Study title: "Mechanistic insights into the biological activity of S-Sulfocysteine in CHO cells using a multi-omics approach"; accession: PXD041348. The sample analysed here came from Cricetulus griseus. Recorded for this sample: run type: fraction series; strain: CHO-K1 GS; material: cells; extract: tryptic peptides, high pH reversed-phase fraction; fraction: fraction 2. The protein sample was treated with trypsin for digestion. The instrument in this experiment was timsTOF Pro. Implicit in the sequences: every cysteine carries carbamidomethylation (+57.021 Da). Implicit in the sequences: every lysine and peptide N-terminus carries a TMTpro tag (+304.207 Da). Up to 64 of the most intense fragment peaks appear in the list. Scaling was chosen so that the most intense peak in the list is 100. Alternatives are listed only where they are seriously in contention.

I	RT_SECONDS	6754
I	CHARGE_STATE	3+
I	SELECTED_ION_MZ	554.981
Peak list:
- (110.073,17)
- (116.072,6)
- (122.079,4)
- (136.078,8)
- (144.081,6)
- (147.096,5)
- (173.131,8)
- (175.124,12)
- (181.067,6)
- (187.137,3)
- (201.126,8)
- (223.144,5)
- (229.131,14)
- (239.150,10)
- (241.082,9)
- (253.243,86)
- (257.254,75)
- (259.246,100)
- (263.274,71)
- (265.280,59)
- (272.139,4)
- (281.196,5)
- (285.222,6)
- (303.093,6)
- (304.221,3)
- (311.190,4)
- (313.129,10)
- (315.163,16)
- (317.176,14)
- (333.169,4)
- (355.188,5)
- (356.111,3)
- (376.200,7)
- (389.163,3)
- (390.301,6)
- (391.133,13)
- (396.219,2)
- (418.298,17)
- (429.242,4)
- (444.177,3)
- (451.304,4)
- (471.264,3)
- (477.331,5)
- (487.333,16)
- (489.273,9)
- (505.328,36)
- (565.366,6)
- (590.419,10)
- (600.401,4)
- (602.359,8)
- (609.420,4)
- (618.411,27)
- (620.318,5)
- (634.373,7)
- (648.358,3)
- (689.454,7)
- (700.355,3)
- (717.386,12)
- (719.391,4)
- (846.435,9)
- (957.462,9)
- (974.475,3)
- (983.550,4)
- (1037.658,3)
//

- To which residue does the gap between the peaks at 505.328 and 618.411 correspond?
  The distance between the peaks is 113.083, which fits the residue mass of leucine or isoleucine (L/I), 113.084.

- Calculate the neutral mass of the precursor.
  1661.921 Da, the result of (m/z minus 1.00728) times 3.

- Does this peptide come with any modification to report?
  Negative.

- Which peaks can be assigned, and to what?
  505.328 b(2), 618.411 b(3), 418.298 b(1), 315.163 int. ISN, 717.386 y(6), 590.419 a(3), 489.273 y(4), 957.462 y(8)-NH3, 846.435 y(7), 602.359 y(5), 376.200 y(3), 689.454 b(4), 390.301 a(1), 477.331 a(2), 272.139 y(2)-NH3, 600.401 b(3)-H2O, 471.264 y(4)-H2O, 700.355 y(6)-NH3, 974.475 y(8)

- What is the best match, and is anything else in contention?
  LSLAQEDLISNR
Reliability: 0.99